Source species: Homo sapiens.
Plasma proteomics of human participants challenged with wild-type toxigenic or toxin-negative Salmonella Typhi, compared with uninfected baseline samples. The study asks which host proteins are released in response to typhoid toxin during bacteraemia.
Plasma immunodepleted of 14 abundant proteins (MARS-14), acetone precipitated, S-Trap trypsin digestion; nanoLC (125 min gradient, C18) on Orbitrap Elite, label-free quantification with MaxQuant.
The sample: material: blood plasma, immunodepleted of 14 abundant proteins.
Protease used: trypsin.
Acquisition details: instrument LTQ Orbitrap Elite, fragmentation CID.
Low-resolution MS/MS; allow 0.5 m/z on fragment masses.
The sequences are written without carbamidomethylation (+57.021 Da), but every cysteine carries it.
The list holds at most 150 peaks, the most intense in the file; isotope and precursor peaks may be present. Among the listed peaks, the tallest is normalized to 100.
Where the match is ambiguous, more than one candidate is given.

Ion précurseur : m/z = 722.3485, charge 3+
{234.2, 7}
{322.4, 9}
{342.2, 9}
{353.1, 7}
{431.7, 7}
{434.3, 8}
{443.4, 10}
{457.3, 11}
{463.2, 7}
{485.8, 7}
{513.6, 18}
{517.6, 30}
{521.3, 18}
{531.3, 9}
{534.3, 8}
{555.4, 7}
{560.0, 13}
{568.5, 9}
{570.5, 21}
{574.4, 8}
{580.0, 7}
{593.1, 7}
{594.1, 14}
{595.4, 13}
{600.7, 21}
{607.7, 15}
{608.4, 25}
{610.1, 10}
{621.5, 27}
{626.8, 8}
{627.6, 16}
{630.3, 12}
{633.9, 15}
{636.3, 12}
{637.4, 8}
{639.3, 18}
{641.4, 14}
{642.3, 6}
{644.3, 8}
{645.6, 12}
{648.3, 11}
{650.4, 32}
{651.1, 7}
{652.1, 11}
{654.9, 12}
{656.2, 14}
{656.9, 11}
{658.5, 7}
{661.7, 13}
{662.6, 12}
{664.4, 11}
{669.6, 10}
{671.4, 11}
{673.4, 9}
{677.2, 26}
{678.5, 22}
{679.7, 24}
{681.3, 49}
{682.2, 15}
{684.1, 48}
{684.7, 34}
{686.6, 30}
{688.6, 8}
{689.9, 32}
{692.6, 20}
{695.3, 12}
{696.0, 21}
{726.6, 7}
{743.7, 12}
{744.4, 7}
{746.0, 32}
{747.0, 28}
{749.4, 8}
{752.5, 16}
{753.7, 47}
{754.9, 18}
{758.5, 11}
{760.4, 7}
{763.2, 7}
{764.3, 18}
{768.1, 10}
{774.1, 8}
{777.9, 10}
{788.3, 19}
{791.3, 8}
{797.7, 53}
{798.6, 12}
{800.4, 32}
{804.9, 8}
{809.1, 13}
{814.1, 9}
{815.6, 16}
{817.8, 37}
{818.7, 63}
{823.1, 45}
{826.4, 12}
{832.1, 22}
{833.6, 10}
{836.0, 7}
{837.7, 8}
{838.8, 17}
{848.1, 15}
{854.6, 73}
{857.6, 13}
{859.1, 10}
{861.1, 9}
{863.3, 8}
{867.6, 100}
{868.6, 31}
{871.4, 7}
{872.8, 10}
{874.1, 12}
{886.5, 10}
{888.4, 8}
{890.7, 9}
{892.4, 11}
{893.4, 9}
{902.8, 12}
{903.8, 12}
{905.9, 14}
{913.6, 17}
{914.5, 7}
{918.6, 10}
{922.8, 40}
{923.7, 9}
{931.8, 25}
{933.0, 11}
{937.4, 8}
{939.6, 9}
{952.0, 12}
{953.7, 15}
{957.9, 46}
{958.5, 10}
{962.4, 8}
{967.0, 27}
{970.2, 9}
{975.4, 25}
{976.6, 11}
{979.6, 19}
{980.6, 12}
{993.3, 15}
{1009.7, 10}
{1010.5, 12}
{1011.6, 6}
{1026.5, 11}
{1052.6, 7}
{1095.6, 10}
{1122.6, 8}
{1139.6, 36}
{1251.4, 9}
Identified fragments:
| m/z | ion |
|---|---|
| 234.2 | y2+ |
| 434.3 | y4+ |
| 521.3 | y5+ |
| 531.3 | b5+ |
| 570.5 | y10++ |
| 626.8 | y11++ |
| 636.3 | y6+ |
| 644.3 | b6-H2O+ |
| 650.4 | y17+++ |
| 684.1 | y18+++ |
| 695.3 | y12++ |
| 752.5 | y13++ |
| 764.3 | y7+ |
| 817.8 | y14++ |
| 823.1 | b14++ |
| 867.6 | y15++ |
| 892.4 | y8+ |
| 922.8 | b16++ |
| 931.8 | y16++ |
| 962.4 | y9-NH3+ |
| 979.6 | y9+ |
| 980.6 | y9+ isotope |
| 1026.5 | b9+ |
| 1139.6 | y10+ |
Peptide call: DTSKVMNHICSKQDSISSK (confidence 99%)
PTMs: only the fixed ones
Chemical formula: C87H149N27O33S2
Theoretical neutral mass: 2164.0253 Da
Intensity explained: 23%
Cleavages seen: 17 of 18
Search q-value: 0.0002
Protein: Afamin (AFM, P43652)